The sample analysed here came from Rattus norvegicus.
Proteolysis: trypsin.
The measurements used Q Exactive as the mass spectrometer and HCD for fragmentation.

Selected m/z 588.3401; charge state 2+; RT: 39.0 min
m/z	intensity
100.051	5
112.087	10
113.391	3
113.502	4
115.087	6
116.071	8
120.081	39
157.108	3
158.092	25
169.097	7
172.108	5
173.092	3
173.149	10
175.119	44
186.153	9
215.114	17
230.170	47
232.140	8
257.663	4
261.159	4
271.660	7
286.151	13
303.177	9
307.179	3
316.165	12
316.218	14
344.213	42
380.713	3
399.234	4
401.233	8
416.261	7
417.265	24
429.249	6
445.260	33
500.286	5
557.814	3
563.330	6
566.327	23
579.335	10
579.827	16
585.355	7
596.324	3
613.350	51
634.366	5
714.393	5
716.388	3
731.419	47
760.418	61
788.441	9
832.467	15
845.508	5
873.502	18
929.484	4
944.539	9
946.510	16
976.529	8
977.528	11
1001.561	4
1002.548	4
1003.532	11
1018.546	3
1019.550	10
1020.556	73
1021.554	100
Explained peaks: [(175.12, "y1"), (232.14, "y2"), (303.18, "y3"), (416.26, "y4"), (563.33, "y5"), (634.37, "y6"), (731.42, "y7"), (832.47, "y8"), (344.21, "b1"), (445.26, "b2"), (613.35, "b4"), (760.42, "b5"), (873.50, "b6"), (944.54, "b7"), (1001.56, "b8"), (157.11, "y1-H2O"), (158.09, "y1-NH3"), (215.11, "y2-NH3"), (286.15, "y3-NH3"), (399.23, "y4-NH3"), (714.39, "y7-NH3"), (596.32, "b4-NH3"), (316.22, "a1"), (417.27, "a2"), (585.36, "a4"), (845.51, "a6"), (579.34, "precursor-H2O++"), (579.83, "precursor-NH3++"), (169.10, "int PA"), (261.16, "int FL"), (316.17, "int PAF"), (429.25, "int PAFL"), (500.29, "int PAFLA"), (112.09, "imm. R-NH3"), (120.08, "imm. F"), (230.17, "cleaved tag")]
Ranking:
1) [TMT6plex]-NTPAFLAGR (confidence 0.99)
PTMs: a TMT 6/10/11-plex tag on the N-terminus; Precursor error: -0.4 ppm; Bonds covered: 8 of 8; From protein: Annexin A3 (Anxa3, P14669); Residues: 250-258; Protein's organism: Rattus norvegicus; Stretches of unproven order: none